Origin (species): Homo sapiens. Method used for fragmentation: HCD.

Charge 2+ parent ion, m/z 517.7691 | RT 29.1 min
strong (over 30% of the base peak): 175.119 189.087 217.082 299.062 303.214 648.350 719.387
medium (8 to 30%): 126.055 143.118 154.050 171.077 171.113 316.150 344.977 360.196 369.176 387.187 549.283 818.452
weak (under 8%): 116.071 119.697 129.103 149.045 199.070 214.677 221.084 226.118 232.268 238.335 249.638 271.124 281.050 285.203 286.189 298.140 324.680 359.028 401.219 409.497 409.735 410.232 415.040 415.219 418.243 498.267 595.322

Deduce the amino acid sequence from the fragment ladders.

The 2+ precursor at m/z 517.7691 corresponds to a neutral mass of 1033.524 Da.

y series from the C-terminal end, starting value H2O + H+ (19.018):
y1 175.119: +156.101 = R
y2 303.214: +128.095 = K
y3 418.243: +115.029 = D
y4 549.283: +131.040 = M
y5 648.350: +99.067 = V
y6 719.387: +71.037 = A
y7 818.452: +99.065 = V
Remaining mass between the last y ion and MH+: 216.08 = a gap, perhaps D + T, or E + S

b-ion series, N-terminus onward, starting at 1.007 (a proton):
b2 217.082: +216.075 = a gap, perhaps D + T, or E + S
b3 316.150: +99.068 = V
b4 387.187: +71.037 = A

Result: <216.075>VAVMDKR, incomplete where a mass is shown.

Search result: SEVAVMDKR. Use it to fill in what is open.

216.075: SE, 216.075 by calculation
Total: 1033.523 Da calculated, 1033.524 Da from the precursor.

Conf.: confident, 99%
Identified fragments: 143.118 -> int(VA-CO); 171.113 -> int(VA); 175.119 -> y1; 189.087 -> a2; 199.070 -> b2-H2O; 217.082 -> b2; 285.203 -> y2-H2O; 286.189 -> y2-NH3; 298.140 -> b3-H2O; 303.214 -> y2; 316.150 -> b3; 324.680 -> y5(2+); 360.196 -> y6(2+); 369.176 -> b4-H2O; 387.187 -> b4; 401.219 -> y3-NH3; 409.735 -> y7(2+); 418.243 -> y3; 549.283 -> y4; 648.350 -> y5; 719.387 -> y6; 818.452 -> y7